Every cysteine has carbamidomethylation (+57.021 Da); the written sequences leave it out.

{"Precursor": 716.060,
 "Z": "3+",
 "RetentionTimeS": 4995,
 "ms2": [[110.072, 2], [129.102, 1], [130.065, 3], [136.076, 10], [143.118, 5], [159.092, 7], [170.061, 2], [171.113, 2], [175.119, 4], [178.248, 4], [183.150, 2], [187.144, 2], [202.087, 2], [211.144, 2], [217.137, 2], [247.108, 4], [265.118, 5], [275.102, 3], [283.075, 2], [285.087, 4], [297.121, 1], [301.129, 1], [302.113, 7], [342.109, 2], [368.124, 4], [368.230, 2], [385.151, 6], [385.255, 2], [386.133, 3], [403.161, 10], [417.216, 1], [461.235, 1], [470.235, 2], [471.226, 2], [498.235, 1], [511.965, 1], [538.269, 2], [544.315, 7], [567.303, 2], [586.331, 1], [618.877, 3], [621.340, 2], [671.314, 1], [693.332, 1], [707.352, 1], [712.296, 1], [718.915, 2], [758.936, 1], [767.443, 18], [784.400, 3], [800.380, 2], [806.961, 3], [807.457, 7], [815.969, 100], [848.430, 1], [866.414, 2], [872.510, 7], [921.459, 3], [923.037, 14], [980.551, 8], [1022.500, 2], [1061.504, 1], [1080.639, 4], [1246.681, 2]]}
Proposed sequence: WDTLPPAERPETAALLPLR
Conf.: 99%
Close rivals: none
Modifications: none
Calculated monoisotopic mass: 2145.1582 Da
Explained intensity: 67%
Backbone bonds with an ion: 10 of 18
Neutral mass: 2145.158 Da
Annotation:
175.119  y1
385.255  y3
1080.639  y10
618.877  y11++
718.915  y13++
767.443  y14++
815.969  y15++
872.510  y16++
923.037  y17++
980.551  y18++
302.113  b2
403.161  b3
368.230  y3-NH3
758.936  y14-NH3++
806.961  y15-H2O++
807.457  y15-NH3++
385.151  b3-H2O
498.235  b4-H2O
183.150  LP-CO internal
211.144  LP internal
159.092  immonium W

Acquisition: This one is from Moorella thermoacetica ATCC 39073. Sample details: strain: ATCC 39073. Protein digestion was performed with trypsin. The peptide ions were fragmented by HCD; the mass spectrometer was Orbitrap Fusion Lumos.